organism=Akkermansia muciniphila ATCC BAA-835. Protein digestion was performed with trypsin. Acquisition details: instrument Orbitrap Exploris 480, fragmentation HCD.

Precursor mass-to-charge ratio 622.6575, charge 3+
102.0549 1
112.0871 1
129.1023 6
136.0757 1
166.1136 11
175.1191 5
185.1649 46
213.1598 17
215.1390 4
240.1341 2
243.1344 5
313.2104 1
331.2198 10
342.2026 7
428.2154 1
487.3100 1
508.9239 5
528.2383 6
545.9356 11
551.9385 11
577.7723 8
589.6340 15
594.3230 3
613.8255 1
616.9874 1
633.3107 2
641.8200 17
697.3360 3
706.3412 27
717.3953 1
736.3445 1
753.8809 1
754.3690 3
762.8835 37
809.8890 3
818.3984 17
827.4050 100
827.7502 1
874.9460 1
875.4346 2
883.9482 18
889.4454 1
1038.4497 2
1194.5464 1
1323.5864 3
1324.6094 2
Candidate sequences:
  VIELEKVC(+71.04)QSYGDRR (70%)
Measured neutral mass: 1864.951 Da
Marked peaks: {"102.0549": "imm. E", "112.0871": "imm. R-NH3", "136.0757": "imm. Y", "166.1136": "y_2^2+", "175.1191": "y_1", "185.1649": "a_2", "213.1598": "b_2", "243.1344": "y_4-H2O^2+", "313.2104": "y_2-H2O", "331.2198": "y_2", "342.2026": "b_3", "508.9239": "y_12^3+", "528.2383": "y_8^2+", "551.9385": "y_13^3+", "577.7723": "y_9^2+", "589.6340": "y_14^3+", "633.3107": "y_10-NH3^2+", "641.8200": "y_10^2+", "697.3360": "y_11-H2O^2+", "706.3412": "y_11^2+", "736.3445": "y_6-NH3", "753.8809": "y_12-H2O^2+", "754.3690": "y_12-NH3^2+", "762.8835": "y_12^2+", "818.3984": "y_13-H2O^2+", "827.4050": "y_13^2+", "874.9460": "y_14-H2O^2+", "875.4346": "y_14-NH3^2+", "883.9482": "y_14^2+", "1038.4497": "y_8-NH3"}